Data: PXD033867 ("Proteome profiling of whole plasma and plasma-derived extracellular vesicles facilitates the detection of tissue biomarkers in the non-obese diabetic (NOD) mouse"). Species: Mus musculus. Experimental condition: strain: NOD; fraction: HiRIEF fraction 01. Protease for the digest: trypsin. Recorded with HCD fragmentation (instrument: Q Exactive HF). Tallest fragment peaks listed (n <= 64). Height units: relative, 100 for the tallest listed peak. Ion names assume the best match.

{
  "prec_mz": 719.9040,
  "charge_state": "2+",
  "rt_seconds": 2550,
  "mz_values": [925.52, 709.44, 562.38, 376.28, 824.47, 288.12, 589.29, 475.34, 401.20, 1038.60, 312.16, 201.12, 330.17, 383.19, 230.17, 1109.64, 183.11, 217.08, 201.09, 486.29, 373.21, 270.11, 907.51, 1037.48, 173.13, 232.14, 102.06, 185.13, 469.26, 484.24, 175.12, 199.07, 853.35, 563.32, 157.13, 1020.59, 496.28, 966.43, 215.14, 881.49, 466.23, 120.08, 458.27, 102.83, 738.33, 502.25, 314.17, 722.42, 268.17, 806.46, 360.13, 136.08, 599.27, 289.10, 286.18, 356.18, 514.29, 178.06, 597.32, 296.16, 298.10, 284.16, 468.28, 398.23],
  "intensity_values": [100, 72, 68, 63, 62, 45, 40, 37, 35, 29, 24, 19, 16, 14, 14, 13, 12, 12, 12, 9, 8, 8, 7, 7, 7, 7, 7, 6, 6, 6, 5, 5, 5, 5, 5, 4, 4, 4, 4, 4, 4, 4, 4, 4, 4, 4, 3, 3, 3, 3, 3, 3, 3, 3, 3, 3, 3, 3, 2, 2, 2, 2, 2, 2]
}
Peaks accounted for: 102.06 [imm E]; 120.08 [imm F]; 157.13 [int AL-CO]; 173.13 [a2]; 183.11 [b2-H2O]; 185.13 [int AL]; 199.07 [int SE-H2O]; 201.09 [int EA]; 201.12 [b2]; 215.14 [int LT]; 217.08 [int SE]; 230.17 [intact tag]; 268.17 [int ALT-H2O]; 270.11 [int SEA-H2O]; 286.18 [int ALT]; 288.12 [int SEA]; 296.16 [int EAL-H2O]; 312.16 [b3-H2O]; 314.17 [int EAL]; 330.17 [b3]; 373.21 [a4]; 376.28 [y1]; 383.19 [b4-H2O]; 401.20 [b4]; 475.34 [y2]; 486.29 [a5]; 496.28 [b5-H2O]; 514.29 [b5]; 562.38 [y3]; 597.32 [b6-H2O]; 709.44 [y4]; 806.46 [y5-H2O]; 824.47 [y5]; 907.51 [y6-H2O]; 925.52 [y6]; 1020.59 [y7-H2O]; 1038.60 [y7]; 1109.64 [y8]
Best hit: LSEALTDFSVK(tmt) 99%
Mods: a TMT 6/10/11-plex tag on K11; Formula: C62[13C]4H108N13[15N]O21; Precursor mass error: +1.1 ppm; Backbone bonds with an ion: 9 of 10; Protein: Plasma protease C1 inhibitor (Serping1, P97290); Precursor neutral mass: 1437.793 Da; Stretches of unproven order: L1-S2